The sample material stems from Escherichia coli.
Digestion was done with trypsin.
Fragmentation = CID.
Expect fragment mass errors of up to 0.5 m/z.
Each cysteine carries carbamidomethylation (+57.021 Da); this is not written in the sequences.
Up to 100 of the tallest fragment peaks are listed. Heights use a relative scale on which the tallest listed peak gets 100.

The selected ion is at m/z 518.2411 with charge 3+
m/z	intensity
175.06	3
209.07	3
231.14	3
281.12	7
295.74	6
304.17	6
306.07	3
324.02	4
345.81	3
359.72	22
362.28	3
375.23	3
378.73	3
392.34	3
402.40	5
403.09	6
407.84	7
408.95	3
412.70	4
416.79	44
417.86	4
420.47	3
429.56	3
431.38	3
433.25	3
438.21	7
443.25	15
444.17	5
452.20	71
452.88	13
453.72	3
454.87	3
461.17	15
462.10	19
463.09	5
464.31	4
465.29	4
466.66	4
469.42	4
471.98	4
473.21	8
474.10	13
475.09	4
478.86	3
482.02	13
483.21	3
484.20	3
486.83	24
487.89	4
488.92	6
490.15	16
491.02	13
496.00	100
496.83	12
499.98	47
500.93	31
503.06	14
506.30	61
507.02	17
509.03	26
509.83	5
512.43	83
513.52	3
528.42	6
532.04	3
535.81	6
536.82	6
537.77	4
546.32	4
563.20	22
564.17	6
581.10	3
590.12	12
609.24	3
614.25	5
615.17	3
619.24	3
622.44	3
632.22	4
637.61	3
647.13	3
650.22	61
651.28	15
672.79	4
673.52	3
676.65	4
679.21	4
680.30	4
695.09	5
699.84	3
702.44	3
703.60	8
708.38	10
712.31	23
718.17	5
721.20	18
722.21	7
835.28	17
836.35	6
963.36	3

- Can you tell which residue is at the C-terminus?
  R, arginine.

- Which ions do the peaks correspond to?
  y1 (175.06), y4 (462.10), y5 (563.20), y6 (650.22), y7 (721.20), y8 (835.28), y9 (963.36), y9^2 (482.02), y13^2 (708.38), b2 (209.07), b3 (324.02), b4 (461.17), b5 (590.12), b6 (718.17), b6^2 (359.72), b7^2 (416.79), b8^2 (452.20), b9^2 (496.00), b9-18^2 (486.83), prec-18^3 (512.43), y4 isotope (463.09), y5 isotope (564.17), y6 isotope (651.28), y7 isotope (722.21), y8 isotope (836.35)

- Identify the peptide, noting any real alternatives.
  HADHEQNASTSTVR (confidence 99%)

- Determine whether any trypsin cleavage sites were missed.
  Count: 0.

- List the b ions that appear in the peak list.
  b2, b3, b4, b5, b6, b7, b8 and b9.

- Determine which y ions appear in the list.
  y1, y4, y5, y6, y7, y8, y9 and y13.

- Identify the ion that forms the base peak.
  m/z 496.00 corresponds to b9^2, i.e. the first 9 residues (HADHEQNAS), charge 2+.